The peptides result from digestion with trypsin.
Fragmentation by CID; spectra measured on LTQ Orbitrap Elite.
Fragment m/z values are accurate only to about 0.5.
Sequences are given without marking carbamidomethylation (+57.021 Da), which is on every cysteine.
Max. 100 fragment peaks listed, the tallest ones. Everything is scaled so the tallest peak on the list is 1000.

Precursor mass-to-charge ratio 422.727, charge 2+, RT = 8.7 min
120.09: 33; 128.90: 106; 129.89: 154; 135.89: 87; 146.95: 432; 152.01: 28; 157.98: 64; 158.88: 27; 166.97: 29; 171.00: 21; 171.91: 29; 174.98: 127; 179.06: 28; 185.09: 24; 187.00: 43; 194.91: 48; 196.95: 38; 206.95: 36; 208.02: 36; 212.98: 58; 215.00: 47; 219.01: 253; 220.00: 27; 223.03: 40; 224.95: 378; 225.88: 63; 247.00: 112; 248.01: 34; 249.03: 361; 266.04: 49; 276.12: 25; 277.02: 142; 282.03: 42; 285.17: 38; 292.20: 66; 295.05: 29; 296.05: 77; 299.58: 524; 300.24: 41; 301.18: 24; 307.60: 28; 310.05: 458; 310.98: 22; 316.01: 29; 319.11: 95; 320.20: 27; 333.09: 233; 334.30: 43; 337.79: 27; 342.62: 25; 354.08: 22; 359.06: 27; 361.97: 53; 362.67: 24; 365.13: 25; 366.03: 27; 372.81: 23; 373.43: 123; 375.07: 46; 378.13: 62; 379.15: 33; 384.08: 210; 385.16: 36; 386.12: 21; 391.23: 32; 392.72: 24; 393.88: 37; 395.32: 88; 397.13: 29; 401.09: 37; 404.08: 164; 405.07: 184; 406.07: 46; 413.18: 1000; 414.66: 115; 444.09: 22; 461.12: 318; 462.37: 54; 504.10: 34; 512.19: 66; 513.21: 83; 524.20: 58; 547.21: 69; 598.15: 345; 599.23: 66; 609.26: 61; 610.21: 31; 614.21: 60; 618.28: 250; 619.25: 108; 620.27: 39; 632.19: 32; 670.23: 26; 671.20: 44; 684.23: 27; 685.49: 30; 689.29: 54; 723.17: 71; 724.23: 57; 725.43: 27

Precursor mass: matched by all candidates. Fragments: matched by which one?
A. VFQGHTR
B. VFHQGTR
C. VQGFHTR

B fits best.

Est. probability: 0.99
Matched peaks: 157.98 [y1-NH3], 174.98 [y1], 219.01 [a2], 247.00 [b2], 276.12 [y2], 299.58 [y5 2+], 316.01 [y3-NH3], 333.09 [y3], 384.08 [b3], 385.16 [b3 13C], 444.09 [y4-NH3], 461.12 [y4], 512.19 [b4], 598.15 [y5], 599.23 [y5 13C], 670.23 [b6]